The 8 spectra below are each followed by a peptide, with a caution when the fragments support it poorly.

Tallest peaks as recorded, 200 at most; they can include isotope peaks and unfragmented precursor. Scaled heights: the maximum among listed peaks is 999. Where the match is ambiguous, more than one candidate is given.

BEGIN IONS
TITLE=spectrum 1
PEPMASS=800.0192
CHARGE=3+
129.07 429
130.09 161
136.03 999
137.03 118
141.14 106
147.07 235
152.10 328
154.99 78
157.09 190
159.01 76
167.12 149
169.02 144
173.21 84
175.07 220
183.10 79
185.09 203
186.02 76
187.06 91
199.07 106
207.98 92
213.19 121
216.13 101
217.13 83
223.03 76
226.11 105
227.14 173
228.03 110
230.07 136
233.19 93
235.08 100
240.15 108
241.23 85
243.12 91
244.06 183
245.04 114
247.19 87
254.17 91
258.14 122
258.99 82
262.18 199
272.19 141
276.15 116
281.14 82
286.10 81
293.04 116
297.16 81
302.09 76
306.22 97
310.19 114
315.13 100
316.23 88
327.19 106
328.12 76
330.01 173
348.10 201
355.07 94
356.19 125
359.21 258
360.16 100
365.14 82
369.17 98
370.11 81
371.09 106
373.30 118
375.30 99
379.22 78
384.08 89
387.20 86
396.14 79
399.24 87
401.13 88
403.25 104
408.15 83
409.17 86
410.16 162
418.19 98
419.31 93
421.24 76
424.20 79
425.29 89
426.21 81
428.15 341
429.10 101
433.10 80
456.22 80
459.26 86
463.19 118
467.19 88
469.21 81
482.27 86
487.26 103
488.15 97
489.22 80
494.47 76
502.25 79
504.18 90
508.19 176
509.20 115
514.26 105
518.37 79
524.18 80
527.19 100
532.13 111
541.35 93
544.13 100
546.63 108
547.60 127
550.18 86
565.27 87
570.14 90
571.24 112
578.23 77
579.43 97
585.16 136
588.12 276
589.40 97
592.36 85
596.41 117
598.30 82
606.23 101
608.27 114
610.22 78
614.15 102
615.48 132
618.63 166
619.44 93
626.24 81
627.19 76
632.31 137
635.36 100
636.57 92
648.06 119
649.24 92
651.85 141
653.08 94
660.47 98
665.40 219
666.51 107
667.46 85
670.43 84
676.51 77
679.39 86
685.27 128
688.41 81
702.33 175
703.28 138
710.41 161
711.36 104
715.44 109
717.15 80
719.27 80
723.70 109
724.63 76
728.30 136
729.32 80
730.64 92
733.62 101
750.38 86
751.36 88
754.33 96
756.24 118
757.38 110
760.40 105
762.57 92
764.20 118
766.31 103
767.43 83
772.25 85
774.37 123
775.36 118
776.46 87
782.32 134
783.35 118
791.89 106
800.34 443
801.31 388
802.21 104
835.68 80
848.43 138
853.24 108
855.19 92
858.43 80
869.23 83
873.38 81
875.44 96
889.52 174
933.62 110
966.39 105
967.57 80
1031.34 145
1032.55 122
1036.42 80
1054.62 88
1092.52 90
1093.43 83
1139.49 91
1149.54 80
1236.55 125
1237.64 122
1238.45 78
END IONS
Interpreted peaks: {"147.07": "y1", "262.18": "y2", "359.21": "y3", "487.26": "y4", "774.37": "y7", "889.52": "y8", "1139.49": "y10", "1236.55": "y11", "848.43": "y16 2+", "258.14": "b2", "606.23": "b4", "129.07": "y1-H2O", "240.15": "b2-H2O", "327.19": "b3-H3PO4", "408.15": "b3-NH3", "508.19": "b4-H3PO4", "588.12": "b4-H2O", "772.25": "b6-H2O", "1031.34": "b9-H2O", "578.23": "a4", "136.03": "imm. Y", "1237.64": "y11 isotope"}
Best hit: KES[+79.9663]T[+79.9663]PSTASLPSYDSVTKPDK, 0.45; or KEST[+79.9663]PST[+79.9663]ASLPSYDSVTKPDK, 0.10; or KES[+79.9663]TPST[+79.9663]ASLPSYDSVTKPDK, 0.10; or KEST[+79.9663]PS[+79.9663]TASLPSYDSVTKPDK, 0.05; or anything else, 0.30

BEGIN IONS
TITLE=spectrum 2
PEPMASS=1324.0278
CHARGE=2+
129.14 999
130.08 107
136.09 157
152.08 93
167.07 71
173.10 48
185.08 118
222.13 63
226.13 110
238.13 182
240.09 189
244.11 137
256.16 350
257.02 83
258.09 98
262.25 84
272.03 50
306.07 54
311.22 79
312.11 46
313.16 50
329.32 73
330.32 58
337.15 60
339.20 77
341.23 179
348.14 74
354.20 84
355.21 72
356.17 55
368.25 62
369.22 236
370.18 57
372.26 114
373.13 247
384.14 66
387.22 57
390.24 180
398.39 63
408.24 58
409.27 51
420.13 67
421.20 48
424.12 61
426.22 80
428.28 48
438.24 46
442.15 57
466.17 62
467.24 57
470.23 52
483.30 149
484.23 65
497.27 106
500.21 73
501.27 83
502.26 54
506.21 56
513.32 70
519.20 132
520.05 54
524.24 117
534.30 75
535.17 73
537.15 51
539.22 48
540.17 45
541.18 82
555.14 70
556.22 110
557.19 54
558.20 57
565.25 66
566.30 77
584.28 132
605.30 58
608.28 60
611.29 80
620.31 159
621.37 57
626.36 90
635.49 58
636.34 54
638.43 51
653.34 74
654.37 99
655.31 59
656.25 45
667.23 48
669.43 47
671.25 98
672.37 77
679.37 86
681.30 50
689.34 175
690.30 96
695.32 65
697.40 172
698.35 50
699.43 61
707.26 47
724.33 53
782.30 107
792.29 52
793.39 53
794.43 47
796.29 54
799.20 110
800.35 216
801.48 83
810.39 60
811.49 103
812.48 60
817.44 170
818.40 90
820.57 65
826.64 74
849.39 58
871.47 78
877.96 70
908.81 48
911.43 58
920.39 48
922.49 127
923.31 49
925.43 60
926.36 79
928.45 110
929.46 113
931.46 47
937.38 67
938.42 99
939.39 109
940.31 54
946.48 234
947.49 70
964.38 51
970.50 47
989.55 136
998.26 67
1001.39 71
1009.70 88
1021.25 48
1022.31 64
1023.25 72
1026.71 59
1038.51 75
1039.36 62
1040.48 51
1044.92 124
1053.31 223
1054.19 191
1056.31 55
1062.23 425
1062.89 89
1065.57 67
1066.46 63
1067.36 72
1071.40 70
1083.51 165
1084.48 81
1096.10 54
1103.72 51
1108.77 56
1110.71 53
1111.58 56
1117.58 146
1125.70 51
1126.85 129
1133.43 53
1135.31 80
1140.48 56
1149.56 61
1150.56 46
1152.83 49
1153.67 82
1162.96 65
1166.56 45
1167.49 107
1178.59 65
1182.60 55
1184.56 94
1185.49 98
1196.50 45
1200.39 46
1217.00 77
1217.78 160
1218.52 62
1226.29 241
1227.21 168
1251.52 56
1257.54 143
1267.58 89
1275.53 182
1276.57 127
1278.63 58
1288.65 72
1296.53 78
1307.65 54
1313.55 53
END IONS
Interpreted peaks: {"262.25": "y2", "390.24": "y3", "519.20": "y4", "620.31": "y5", "329.32": "b3", "426.22": "b4", "513.32": "b5", "584.28": "b6", "697.40": "b7", "811.49": "b8", "129.14": "y1-H2O", "244.11": "y2-H2O", "372.26": "y3-H2O", "373.13": "y3-NH3", "501.27": "y4-H2O", "689.34": "y6-H3PO4", "817.44": "y7-H3PO4", "946.48": "y8-H3PO4", "1083.51": "y9-H3PO4", "1184.56": "y10-H3PO4", "1313.55": "y11-H3PO4", "1062.23": "y18-H3PO4 2+", "311.22": "b3-H2O", "408.24": "b4-H2O", "566.30": "b6-H2O", "679.37": "b7-H2O", "793.39": "b8-H2O", "1218.52": "b11-H2O", "1267.58": "b12-H3PO4", "173.10": "a2", "669.43": "a7", "520.05": "y4 isotope", "621.37": "y5 isotope", "690.30": "y6-H3PO4 isotope", "698.35": "b7 isotope", "812.48": "b8 isotope", "818.40": "y7-H3PO4 isotope", "947.49": "y8-H3PO4 isotope", "1084.48": "y9-H3PO4 isotope"}
Best hit: AEKPSALNS[+79.9663]EEETHEQS[+79.9663]TEQDK, 0.70; or AEKPSALNS[+79.9663]EEET[+79.9663]HEQSTEQDK, 0.20; or AEKPSALNSEEET[+79.9663]HEQS[+79.9663]TEQDK, 0.10

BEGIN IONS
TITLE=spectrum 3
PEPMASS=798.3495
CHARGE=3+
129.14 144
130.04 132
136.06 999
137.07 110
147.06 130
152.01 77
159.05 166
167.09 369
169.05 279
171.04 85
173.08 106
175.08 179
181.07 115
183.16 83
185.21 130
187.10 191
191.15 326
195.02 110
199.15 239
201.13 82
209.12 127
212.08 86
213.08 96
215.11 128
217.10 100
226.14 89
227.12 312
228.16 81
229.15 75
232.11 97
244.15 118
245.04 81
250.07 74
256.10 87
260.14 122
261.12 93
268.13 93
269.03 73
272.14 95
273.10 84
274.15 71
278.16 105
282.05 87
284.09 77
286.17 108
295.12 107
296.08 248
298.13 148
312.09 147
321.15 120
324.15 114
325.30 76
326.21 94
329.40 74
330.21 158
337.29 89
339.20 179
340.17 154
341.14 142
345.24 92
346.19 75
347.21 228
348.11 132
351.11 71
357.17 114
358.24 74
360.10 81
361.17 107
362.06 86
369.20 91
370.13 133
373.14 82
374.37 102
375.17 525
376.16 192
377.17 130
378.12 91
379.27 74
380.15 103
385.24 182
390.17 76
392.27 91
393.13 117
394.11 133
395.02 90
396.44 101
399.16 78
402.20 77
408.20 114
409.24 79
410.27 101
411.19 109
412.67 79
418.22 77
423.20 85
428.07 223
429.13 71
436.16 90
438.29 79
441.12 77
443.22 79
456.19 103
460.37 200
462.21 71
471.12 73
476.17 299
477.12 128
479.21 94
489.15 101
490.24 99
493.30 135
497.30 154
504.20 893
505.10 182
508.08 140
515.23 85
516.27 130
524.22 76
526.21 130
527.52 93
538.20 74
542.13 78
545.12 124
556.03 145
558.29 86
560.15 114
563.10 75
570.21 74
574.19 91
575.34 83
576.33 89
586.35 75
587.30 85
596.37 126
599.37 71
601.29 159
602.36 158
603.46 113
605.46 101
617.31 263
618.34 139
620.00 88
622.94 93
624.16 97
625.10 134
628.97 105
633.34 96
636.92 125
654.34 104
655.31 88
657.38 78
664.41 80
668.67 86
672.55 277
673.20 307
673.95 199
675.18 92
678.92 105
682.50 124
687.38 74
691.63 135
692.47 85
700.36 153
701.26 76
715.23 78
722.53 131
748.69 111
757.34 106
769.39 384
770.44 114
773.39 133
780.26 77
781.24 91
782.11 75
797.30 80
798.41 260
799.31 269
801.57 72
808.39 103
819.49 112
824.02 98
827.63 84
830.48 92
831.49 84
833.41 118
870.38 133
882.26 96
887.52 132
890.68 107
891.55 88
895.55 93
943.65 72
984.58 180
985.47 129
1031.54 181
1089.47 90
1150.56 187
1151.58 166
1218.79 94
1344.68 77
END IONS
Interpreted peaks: {"175.08": "y1", "361.17": "y2", "560.15": "y5", "617.31": "y6", "773.39": "y8", "830.48": "y9", "887.52": "y10", "984.58": "y11", "673.20": "y14 2+", "256.10": "b3", "357.17": "b4", "515.23": "b6", "599.37": "y6-H2O", "1344.68": "y15-H3PO4", "524.22": "b12-H3PO4 2+", "618.34": "y6 isotope", "985.47": "y11 isotope"}
Best hit: ASPTGTPGTT[+79.9663]PPPS[+79.9663]PGGGVGGAAWR, 0.65; or ASPTGT[+79.9663]PGTTPPPS[+79.9663]PGGGVGGAAWR, 0.25; or ASPTGTPGT[+79.9663]TPPPS[+79.9663]PGGGVGGAAWR, 0.05

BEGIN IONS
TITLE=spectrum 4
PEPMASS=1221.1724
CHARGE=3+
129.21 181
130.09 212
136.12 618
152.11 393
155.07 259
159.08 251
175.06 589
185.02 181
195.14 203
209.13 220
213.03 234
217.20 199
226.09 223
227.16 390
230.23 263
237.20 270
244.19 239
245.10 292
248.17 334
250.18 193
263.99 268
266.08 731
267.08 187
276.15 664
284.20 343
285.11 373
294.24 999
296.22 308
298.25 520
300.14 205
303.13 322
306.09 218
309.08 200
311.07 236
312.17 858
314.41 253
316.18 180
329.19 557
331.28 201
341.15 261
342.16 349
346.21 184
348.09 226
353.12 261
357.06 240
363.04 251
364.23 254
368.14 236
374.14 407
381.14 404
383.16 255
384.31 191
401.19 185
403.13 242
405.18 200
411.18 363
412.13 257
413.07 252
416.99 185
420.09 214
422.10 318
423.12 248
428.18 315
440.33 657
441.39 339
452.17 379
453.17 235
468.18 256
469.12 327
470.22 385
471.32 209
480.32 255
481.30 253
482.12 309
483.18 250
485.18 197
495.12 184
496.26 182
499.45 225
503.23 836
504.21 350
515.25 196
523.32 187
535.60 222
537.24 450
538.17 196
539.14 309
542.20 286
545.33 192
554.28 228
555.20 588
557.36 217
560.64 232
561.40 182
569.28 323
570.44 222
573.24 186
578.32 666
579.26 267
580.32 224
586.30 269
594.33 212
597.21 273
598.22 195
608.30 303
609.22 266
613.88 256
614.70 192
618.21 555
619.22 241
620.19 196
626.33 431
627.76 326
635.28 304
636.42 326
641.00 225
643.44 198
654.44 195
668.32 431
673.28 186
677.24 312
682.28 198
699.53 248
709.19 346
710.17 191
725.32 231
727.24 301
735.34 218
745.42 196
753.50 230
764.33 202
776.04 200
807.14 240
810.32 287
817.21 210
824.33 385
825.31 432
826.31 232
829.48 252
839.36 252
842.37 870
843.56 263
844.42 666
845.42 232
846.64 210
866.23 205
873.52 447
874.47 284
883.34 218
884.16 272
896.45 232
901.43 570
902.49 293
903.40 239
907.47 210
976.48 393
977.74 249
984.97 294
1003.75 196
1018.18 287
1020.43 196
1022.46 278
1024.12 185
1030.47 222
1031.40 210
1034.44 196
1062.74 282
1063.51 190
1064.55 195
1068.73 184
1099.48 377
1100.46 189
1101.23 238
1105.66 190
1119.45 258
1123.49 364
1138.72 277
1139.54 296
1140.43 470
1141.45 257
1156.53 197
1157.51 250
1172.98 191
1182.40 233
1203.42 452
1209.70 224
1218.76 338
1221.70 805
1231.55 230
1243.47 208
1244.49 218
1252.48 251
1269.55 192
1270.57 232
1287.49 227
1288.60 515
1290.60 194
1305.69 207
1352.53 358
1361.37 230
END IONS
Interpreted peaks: no ion series assigned
Best hit: unassigned

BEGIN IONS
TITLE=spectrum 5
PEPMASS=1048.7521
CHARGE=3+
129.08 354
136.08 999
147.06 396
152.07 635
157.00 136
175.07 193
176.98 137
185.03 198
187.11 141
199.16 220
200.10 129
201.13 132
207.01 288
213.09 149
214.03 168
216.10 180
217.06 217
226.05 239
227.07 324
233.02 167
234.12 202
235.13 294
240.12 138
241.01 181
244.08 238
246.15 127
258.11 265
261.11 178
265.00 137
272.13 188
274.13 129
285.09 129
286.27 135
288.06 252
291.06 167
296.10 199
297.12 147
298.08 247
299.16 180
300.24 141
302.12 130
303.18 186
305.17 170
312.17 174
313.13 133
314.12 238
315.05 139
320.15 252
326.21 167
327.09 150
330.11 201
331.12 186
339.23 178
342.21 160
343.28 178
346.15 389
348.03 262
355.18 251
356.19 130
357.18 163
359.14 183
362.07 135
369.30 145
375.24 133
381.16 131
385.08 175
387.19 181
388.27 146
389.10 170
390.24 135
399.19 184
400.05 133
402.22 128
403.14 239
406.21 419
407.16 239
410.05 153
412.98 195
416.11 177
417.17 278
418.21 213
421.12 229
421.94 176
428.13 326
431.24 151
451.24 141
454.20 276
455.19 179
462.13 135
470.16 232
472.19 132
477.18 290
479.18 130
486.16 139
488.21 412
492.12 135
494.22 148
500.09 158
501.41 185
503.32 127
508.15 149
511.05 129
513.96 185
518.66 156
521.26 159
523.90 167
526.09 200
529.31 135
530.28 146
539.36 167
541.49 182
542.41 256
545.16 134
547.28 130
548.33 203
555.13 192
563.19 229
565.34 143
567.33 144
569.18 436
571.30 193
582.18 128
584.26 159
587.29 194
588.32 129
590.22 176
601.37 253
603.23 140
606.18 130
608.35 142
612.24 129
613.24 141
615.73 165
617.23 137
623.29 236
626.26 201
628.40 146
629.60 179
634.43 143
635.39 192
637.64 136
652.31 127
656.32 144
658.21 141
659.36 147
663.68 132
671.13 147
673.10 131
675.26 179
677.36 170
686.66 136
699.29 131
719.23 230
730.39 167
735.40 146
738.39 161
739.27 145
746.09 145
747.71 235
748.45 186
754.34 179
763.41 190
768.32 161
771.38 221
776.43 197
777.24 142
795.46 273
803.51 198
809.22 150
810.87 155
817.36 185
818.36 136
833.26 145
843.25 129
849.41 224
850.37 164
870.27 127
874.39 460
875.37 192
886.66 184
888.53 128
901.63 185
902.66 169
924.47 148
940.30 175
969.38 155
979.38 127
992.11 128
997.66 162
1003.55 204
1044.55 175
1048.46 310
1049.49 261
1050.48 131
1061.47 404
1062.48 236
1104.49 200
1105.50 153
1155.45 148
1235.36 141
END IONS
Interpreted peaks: no ion series assigned
Best hit: no confident match

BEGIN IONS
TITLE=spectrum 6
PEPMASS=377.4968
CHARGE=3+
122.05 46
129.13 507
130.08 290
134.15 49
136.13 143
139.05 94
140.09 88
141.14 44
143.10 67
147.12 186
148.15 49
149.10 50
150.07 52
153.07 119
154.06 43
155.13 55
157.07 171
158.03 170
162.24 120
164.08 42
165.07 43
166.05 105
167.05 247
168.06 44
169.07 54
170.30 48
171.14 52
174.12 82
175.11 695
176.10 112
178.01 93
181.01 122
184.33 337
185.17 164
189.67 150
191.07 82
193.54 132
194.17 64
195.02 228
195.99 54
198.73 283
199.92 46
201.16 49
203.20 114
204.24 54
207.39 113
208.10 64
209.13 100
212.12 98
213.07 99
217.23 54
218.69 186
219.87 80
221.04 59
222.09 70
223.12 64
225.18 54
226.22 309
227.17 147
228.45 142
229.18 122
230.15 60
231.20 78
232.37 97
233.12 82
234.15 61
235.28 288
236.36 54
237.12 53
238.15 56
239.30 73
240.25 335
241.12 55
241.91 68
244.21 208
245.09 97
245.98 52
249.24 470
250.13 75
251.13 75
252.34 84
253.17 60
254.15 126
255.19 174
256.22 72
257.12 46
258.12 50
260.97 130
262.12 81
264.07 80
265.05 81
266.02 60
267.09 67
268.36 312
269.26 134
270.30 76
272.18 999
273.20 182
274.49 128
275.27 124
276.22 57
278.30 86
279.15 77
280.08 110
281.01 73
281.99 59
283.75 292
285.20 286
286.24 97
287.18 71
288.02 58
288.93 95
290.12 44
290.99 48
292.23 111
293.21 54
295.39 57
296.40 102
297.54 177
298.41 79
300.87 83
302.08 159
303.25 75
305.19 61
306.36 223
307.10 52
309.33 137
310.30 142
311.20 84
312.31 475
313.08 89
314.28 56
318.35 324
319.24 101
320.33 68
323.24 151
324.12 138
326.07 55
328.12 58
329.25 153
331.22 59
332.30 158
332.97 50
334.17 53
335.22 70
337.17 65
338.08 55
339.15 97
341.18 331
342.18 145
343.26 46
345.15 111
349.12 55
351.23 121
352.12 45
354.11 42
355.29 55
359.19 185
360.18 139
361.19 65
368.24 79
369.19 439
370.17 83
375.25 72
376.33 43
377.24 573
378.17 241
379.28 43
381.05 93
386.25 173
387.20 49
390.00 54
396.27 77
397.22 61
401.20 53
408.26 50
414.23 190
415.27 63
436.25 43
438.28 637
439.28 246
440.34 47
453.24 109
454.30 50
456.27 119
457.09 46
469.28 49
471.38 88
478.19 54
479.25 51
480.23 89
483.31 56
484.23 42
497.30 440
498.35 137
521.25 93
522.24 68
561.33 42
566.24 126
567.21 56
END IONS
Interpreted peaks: {"175.11": "y1", "272.18": "y2", "285.20": "b2", "414.23": "b3", "341.18": "y3-H3PO4", "249.24": "b4-H3PO4 2+", "129.13": "a1", "415.27": "b3 isotope"}
Best hit: RKET[+79.9663]PS[+79.9663]PR, 0.99

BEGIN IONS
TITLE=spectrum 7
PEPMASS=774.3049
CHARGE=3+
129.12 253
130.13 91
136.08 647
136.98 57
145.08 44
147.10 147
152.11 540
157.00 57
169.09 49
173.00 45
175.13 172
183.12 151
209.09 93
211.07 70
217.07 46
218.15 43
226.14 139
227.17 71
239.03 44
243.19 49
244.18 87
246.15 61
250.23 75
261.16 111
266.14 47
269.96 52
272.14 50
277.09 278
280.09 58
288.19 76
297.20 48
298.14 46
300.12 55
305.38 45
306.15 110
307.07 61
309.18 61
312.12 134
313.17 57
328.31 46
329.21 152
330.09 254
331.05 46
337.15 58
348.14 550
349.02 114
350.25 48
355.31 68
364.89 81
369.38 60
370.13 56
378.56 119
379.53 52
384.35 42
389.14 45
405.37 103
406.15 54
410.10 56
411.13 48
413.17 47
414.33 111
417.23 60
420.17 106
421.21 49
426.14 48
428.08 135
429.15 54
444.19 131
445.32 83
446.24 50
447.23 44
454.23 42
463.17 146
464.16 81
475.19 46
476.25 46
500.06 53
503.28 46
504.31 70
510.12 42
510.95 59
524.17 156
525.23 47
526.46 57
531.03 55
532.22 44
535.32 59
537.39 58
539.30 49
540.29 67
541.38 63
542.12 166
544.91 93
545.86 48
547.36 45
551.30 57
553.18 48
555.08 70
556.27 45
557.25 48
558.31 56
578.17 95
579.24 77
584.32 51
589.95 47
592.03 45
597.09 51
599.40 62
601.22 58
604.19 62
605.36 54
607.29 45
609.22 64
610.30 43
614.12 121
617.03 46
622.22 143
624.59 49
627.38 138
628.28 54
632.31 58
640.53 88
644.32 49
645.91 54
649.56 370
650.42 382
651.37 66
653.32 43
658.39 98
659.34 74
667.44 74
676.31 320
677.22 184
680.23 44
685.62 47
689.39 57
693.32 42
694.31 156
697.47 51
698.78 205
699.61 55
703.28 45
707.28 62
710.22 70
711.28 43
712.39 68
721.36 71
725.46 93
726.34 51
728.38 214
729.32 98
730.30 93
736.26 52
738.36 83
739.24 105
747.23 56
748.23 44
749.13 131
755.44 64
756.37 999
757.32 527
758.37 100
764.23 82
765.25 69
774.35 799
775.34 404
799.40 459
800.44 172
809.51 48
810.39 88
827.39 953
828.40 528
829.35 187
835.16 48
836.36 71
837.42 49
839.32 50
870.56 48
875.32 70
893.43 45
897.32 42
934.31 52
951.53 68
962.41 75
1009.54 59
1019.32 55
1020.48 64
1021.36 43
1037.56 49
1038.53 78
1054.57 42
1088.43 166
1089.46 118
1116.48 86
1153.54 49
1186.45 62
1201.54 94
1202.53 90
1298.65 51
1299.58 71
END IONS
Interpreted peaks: {"147.10": "y1", "261.16": "y2", "348.14": "y3", "463.17": "y4", "578.17": "y5", "649.56": "y6", "764.23": "y7", "893.43": "y8", "173.00": "b2", "329.21": "b3", "540.29": "b5", "627.38": "b6", "756.37": "b7", "827.39": "b8", "414.33": "b8 2+", "1037.56": "b10", "129.12": "y1-H2O", "244.18": "y2-NH3", "330.09": "y3-H2O", "962.41": "y9-H3PO4", "650.42": "y12-H3PO4 2+", "312.12": "b3-NH3", "738.36": "b7-H2O", "810.39": "b8-NH3", "728.38": "a7", "628.28": "b6 isotope", "757.32": "b7 isotope", "828.40": "b8 isotope"}
Best hit: TARPNSEAPLS[+79.9663]GS[+79.9663]EDADDSNK, 0.99

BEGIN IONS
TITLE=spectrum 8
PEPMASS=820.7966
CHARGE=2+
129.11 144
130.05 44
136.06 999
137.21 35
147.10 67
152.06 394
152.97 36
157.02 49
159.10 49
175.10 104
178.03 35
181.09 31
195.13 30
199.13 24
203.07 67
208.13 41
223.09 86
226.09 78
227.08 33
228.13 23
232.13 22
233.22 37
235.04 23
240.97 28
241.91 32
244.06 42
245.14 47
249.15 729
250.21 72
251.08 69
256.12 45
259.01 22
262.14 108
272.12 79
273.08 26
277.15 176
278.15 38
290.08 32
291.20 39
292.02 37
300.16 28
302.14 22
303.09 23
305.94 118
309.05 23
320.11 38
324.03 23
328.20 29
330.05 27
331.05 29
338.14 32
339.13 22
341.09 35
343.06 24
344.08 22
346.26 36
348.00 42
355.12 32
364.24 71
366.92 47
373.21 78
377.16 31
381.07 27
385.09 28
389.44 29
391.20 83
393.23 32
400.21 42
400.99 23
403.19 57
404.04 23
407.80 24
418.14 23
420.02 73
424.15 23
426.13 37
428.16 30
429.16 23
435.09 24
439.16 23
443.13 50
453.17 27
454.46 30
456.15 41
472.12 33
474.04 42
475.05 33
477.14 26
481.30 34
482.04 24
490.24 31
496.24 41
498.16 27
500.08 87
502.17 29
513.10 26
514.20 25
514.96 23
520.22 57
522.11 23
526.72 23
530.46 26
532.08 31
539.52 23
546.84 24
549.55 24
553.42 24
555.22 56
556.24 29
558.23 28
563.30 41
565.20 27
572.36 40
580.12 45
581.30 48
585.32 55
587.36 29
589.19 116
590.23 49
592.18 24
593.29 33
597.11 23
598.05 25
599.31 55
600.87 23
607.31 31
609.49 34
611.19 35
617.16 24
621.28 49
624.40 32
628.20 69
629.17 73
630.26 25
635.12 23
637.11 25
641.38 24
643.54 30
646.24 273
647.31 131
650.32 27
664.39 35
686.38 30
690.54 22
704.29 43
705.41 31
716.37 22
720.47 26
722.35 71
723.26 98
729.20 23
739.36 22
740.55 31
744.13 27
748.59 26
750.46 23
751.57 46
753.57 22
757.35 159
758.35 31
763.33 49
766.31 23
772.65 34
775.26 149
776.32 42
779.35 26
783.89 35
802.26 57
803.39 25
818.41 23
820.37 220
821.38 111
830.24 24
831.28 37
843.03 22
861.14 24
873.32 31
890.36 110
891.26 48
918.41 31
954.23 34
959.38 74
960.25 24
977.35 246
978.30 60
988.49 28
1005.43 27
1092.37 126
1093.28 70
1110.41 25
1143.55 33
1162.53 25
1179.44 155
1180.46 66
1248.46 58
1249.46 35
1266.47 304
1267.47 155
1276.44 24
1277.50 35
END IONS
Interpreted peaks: {"147.10": "y1", "262.14": "y2", "391.20": "y3", "520.22": "y4", "873.32": "y7", "277.15": "b2", "364.24": "b3", "129.11": "y1-H2O", "589.19": "y5-H3PO4", "646.24": "y6-H3PO4", "775.26": "y7-H3PO4", "890.36": "y8-H3PO4", "977.35": "y9-H3PO4", "1092.37": "y10-H3PO4", "1179.44": "y11-H3PO4", "1266.47": "y12-H3PO4", "249.15": "a2", "136.06": "imm. Y", "590.23": "y5-H3PO4 isotope", "647.31": "y6-H3PO4 isotope", "776.32": "y7-H3PO4 isotope", "891.26": "y8-H3PO4 isotope", "978.30": "y9-H3PO4 isotope", "1093.28": "y10-H3PO4 isotope", "1180.46": "y11-H3PO4 isotope", "1267.47": "y12-H3PO4 isotope"}
Best hit: IYSSDSDEGS[+79.9663]EEDK, 0.95

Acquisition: The sample comes from Mus musculus. Note that the instrument was Orbitrap Fusion Lumos. Expect fragment mass errors of up to 0.5 m/z.